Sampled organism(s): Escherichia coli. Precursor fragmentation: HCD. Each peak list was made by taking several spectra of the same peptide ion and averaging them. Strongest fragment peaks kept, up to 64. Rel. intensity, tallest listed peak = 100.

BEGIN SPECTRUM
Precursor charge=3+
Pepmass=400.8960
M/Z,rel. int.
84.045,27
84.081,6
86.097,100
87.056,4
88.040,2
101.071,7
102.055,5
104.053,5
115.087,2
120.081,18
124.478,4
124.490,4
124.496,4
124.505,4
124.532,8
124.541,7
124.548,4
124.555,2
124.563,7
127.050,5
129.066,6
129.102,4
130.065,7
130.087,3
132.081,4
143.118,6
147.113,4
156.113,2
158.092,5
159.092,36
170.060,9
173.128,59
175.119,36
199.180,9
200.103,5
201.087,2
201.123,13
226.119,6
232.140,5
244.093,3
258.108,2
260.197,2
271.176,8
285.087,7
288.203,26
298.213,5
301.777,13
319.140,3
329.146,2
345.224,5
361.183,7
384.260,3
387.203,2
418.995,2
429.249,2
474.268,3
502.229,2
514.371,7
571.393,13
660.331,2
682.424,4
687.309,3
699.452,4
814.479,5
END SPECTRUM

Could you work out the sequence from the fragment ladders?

With a charge of 3+, the precursor at m/z 400.8960 amounts to 1199.666 Da as a neutral molecule.

y-ion ladder, read starting at the C-terminus, from H2O plus a proton (19.018):
y1 175.119: +156.101 = R
y2 288.203: +113.084 = L/I
y4 514.371: +226.168 = a gap consistent with L/I + L/I
y5 571.393: +57.022 = G
y6 699.452: +128.059 = Q
y7 814.479: +115.027 = D
Last y ion to whole peptide (MH+): 386.19 = a gap, not read here

Take a proton (1.007) as the start and read the b series from the N-terminus:
b2 201.123: +200.116 = maybe L/I + S, or T + V; order not shown
b3 387.203: +186.080 = W
b4 502.229: +115.026 = D
b6 687.309: +185.080 = maybe A + N, or G + Q; order not shown

That gives [gap 200.116]WDQG[gap 226.168]LR; these steps do not settle the rest. Any L could be I.

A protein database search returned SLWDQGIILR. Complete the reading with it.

SL accounts for the 200.116 gap (calc. 200.116).
II accounts for the 226.168 gap (calc. 226.168).
Calculated mass 1199.666 Da; observed 1199.666 Da.

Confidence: high, 99%
Fragment ions: 175.119 [y1], 288.203 [y2], 514.371 [y4], 571.393 [y5], 699.452 [y6], 814.479 [y7], 201.123 [b2], 387.203 [b3], 502.229 [b4], 687.309 [b6], 158.092 [y1-NH3], 271.176 [y2-NH3], 384.260 [y3-NH3], 682.424 [y6-NH3], 173.128 [a2], 244.093 [internal-DQ], 84.045 [imm(Q-NH3)], 86.097 [imm(L/I)], 88.040 [imm(D)], 101.071 [imm(Q)], 159.092 [imm(W)]